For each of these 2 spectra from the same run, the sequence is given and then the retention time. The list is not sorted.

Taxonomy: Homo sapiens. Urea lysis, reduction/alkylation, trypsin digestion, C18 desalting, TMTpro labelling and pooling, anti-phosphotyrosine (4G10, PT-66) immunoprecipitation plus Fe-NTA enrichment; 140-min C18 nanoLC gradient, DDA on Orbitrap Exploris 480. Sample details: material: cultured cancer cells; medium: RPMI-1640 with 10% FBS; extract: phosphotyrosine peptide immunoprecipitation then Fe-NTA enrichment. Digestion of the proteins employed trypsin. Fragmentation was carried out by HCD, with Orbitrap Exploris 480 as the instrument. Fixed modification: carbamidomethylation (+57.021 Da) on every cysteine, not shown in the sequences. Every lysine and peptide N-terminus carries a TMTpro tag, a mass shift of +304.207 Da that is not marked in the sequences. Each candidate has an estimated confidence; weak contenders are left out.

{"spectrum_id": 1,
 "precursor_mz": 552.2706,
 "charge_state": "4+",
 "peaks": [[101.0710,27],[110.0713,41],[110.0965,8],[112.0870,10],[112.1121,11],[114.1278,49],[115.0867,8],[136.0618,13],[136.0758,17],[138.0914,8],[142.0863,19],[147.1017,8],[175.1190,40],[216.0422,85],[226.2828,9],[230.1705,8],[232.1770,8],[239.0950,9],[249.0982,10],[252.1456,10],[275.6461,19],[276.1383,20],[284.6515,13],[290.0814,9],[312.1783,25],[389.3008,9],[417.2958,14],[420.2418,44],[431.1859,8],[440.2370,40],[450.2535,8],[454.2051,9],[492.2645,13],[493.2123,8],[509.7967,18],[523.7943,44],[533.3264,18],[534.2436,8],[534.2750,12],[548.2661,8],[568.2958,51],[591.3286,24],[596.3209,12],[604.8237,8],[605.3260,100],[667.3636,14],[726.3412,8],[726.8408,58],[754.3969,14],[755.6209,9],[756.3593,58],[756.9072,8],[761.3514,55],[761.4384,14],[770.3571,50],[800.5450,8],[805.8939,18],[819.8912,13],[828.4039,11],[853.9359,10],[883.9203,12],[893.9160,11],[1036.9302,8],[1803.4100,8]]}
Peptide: DILDREYY(+79.97)SVQQHR
Estimated confidence: high, 95%
Fragment assignments:
y1: 175.12
y2: 312.18
y3: 440.24
y4: 568.30
y4++: 284.65
y5: 667.36
y6: 754.40
y13++: 893.92
b1: 420.24
b2: 533.33
b4: 761.44
b6++: 523.79
b7++: 605.33
b8++: 726.84
b9++: 770.36
b10++: 819.89
b11++: 883.92
y4-NH3++: 276.14
b7-H2O++: 596.32
b9-H2O++: 761.35
immonium Q: 101.07
immonium H: 110.07
immonium R-NH3: 112.09
immonium Y: 136.08
immonium Y(ph): 216.04
tR = 77.0 min

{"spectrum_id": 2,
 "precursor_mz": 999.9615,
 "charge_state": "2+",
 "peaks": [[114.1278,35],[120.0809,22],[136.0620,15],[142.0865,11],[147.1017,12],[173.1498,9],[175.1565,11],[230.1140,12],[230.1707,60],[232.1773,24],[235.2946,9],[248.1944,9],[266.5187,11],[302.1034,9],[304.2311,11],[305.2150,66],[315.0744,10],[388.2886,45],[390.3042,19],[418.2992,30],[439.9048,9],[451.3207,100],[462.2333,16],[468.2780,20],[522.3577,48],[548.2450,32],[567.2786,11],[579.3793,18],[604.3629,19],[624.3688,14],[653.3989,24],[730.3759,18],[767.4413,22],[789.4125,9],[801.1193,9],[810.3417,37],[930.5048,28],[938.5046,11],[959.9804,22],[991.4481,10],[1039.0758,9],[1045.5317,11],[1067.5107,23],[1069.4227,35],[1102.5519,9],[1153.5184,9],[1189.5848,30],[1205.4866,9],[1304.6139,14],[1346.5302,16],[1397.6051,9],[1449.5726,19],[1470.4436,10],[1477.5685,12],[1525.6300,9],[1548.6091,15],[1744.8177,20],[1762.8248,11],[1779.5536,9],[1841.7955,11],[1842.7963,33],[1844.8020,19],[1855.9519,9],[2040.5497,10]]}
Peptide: Y(+79.97)FDSGDYNMAK
Estimated confidence: very high, 99%
Fragment assignments:
y1: 451.32
y2: 522.36
y3: 653.40
y4: 767.44
y5: 930.50
y6: 1045.53
y7: 1102.55
y8: 1189.58
y9: 1304.61
b1: 548.25
b3: 810.34
b6: 1069.42
b8: 1346.53
b9: 1477.57
b10: 1548.61
a9: 1449.57
parent-NH3++: 991.45
immonium F: 120.08
cleaved tag: 305.22
tR = 86.2 min